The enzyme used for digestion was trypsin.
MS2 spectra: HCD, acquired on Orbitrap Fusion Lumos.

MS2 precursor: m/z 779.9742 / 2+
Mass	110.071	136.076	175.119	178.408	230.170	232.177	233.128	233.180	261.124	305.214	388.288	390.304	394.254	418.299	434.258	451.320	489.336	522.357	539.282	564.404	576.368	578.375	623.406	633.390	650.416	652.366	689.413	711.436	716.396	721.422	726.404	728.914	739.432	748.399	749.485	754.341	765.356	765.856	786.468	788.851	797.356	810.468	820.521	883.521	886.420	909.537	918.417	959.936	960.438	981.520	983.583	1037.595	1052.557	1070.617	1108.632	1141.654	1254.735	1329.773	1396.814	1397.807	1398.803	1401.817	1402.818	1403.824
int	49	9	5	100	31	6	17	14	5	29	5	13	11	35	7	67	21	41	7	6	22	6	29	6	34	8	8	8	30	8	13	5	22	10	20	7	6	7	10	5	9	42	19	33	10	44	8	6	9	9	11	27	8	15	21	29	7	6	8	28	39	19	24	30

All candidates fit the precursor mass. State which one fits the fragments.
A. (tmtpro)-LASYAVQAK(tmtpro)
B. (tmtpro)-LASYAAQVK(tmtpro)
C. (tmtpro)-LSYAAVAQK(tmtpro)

Answer: A
Series b and y, matched ions: 16 for A, 12 for B and 10 for C.

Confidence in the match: 0.99
Peaks accounted for: {"y1 +K(tmtpro)": 451.320, "y2 +A": 522.357, "y3 +Q": 650.416, "y4 +V": 749.485, "y5 +A": 820.521, "y6 +Y": 983.583, "y7 +S": 1070.617, "y8 +A": 1141.654, "b1 +(tmtpro)-L": 418.299, "b2 +A": 489.336, "b3 +S": 576.368, "b4 +Y": 739.432, "b5 +A": 810.468, "b6 +V": 909.537, "b7 +Q": 1037.595, "b8 +A": 1108.632, "y3-NH3": 633.390, "b4-H2O": 721.422, "a1": 390.304, "a4": 711.436, "immonium Y": 136.076, "intact tag": 305.214}